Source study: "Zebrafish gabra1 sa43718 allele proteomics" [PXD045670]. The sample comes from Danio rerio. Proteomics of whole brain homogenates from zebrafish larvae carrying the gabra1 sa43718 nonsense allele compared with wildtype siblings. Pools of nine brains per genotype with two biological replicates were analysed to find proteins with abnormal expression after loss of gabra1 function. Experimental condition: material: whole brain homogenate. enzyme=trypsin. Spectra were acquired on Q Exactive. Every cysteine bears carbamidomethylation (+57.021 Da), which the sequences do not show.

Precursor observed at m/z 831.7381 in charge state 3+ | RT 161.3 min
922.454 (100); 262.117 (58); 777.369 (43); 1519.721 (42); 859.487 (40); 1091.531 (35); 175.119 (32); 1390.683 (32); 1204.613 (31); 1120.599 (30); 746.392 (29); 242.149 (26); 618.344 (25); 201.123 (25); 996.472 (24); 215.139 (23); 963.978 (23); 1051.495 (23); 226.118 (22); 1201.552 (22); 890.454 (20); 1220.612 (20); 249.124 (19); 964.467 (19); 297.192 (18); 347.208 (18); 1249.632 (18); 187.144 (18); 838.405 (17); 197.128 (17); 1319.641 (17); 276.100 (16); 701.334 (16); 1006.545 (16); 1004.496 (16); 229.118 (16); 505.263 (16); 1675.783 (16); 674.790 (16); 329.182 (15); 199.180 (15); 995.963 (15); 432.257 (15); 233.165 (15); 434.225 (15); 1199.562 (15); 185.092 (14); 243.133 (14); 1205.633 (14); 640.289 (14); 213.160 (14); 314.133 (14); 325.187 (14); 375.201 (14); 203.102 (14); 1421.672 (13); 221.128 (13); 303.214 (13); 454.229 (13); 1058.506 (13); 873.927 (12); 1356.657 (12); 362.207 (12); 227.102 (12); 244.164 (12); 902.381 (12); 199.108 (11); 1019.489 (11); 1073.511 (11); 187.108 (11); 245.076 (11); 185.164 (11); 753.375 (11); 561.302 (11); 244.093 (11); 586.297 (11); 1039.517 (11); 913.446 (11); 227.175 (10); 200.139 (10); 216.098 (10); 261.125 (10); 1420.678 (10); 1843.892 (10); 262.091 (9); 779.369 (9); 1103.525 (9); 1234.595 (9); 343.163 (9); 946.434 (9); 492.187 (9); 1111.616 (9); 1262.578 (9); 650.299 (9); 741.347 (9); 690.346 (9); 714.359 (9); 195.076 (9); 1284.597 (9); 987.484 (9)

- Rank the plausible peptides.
  GGFIQM[Oxidation]PAGVEADLSNLSEEERK, probability 99%

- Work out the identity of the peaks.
  922.454 y17²⁺
262.117 b3
777.369 y6
1519.721 y13
1091.531 y9
1390.683 y12
1204.613 y10
996.472 y18²⁺ iso1
963.978 y18-CH4SO²⁺
1051.495 y19-NH3²⁺
226.118 internal PAG
890.454 y7
347.208 a4
838.405 y15²⁺
1319.641 y11
1004.496 y8
1675.783 y15
995.963 y18²⁺
432.257 y3
325.187 internal PAGV
375.201 b4
303.214 y2
454.229 internal PAGVE
873.927 y16²⁺
1073.511 y9-H2O
561.302 y4
586.297 b6-CH4SO
1039.517 b11-CH4SO
913.446 y17-H2O²⁺
1843.892 y17
1103.525 b11
650.299 b6
690.346 y5
987.484 y8-NH3

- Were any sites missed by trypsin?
  Total missed: 1 (after R22).